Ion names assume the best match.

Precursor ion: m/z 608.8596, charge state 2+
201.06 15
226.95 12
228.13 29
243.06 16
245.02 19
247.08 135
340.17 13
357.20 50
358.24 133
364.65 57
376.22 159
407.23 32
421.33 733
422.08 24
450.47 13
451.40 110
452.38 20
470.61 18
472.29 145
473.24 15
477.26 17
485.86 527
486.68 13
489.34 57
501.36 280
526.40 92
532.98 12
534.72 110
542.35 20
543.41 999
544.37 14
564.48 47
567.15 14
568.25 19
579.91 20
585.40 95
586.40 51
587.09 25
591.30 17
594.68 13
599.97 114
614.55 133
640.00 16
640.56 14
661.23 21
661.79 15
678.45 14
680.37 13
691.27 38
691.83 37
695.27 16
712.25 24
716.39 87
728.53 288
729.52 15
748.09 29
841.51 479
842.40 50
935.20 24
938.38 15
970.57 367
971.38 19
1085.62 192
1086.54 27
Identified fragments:
  247.08 y2 +DL
  376.22 y3 +E
  489.34 y4 +I
  716.39 y6 +IN
  501.36 b2 +[TMTpro]-PV
  614.55 b3 +I
  728.53 b4 +N
  841.51 b5 +I
  970.57 b6 +E
  1085.62 b7 +D
  358.24 y3-H2O
  585.40 y5-H2O
  599.97 prec-H2O^2
  729.52 b4 M+1
  842.40 b5 M+1
  971.38 b6 M+1
  1086.54 b7 M+1
Candidates:
1. [TMTpro]-PVINIEDL (prob. 0.99)
Mods: a TMTpro tag on the N-terminus; Matched intensity: 42%; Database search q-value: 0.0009; Species: Mus musculus; Termini: one end was not made by the enzyme

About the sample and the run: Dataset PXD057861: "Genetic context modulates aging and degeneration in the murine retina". Biological source: Mus musculus. Half retinas extracted in methanol:acetonitrile:water, protein pellets resolubilized, reduced, alkylated, trypsin digested, C18 cleaned, TMTpro 16-plex labelled with pooled carrier; nanoLC 180 min on Orbitrap Eclipse with FAIMS, SPS MS3 real-time search, positive mode. Conditions of this sample: material: retina; mixed conditions: nine mouse strains at 4, 12 and 18 months, both sexes, plus pooled carrier channel. The proteins were cleaved with trypsin. Spectra were acquired by CID fragmentation; the instrument was Orbitrap Eclipse. The fragment scans are low resolution (about ±0.5 m/z).